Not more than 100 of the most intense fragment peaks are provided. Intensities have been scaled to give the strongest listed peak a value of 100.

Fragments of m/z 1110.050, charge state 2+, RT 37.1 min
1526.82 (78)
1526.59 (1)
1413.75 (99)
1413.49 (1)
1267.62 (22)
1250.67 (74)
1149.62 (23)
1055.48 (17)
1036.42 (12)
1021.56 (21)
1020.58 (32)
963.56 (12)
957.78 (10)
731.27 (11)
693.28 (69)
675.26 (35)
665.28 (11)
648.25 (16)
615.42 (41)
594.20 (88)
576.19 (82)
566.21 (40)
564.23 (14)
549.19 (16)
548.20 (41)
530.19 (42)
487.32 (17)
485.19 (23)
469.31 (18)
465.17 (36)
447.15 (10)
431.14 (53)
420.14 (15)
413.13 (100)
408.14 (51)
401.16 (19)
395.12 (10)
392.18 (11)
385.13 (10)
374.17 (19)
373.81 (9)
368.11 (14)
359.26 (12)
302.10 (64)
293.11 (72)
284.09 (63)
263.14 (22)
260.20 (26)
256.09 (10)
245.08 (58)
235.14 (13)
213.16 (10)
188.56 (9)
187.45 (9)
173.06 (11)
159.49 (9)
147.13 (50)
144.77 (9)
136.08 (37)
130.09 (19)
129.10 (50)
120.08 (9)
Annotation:
- 260.20: y2 +LK
- 359.26: y3 +V
- 487.32: y4 +Q
- 615.42: y5 +K
- 963.56: y8 +SNF
- 1020.58: y9 +G
- 1149.62: y10 +E
- 1250.67: y11 +T
- 1413.75: y12 +Y
- 1526.82: y13 +I
- 302.10: b3 +EGD
- 431.14: b4 +E
- 594.20: b5 +Y
- 693.28: b6 +V
- 129.10: y1-H2O
- 130.09: y1-NH3
- 469.31: y4-H2O
- 284.09: b3-H2O
- 413.13: b4-H2O
- 576.19: b5-H2O
- 675.26: b6-H2O
- 566.21: a5
- 665.28: a6
- 213.16: int. VI
- 235.14: int. YV-CO
- 245.08: int. DE
- 263.14: int. YV
- 293.11: int. EY
- 374.17: int. EYV-H2O
- 392.18: int. EYV
- 408.14: int. DEY
- 120.08: imm. F
- 136.08: imm. Y
Best match: EGDEYVIYTEGSNFKQVLK
ID confidence: 99%
Close rivals: none
Molecular formula: C100H151N23O34; Theoretical neutral mass: 2218.0794 Da; Explained intensity: 75%; Backbone bonds with an ion: 13 of 18; Protein's organism: Pyrococcus furiosus; Stretches of unproven order: E1-D3, S12-F14, L18-K19

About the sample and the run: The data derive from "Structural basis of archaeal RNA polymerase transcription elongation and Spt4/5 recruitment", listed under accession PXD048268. This sample is of Pyrococcus furiosus origin. Conditions of this sample: material: His-tag affinity eluate from cell lysate; genotype: His-tagged rpoD (RNA polymerase subunit D); treatment: pulldown bait: His-tagged RNA polymerase; time: 12 hours growth; medium: half-strength SME with yeast extract, peptone, pyruvate; setting: 95 °C, anaerobic. The protein sample was treated with trypsin for digestion. Spectra from Q Exactive HF.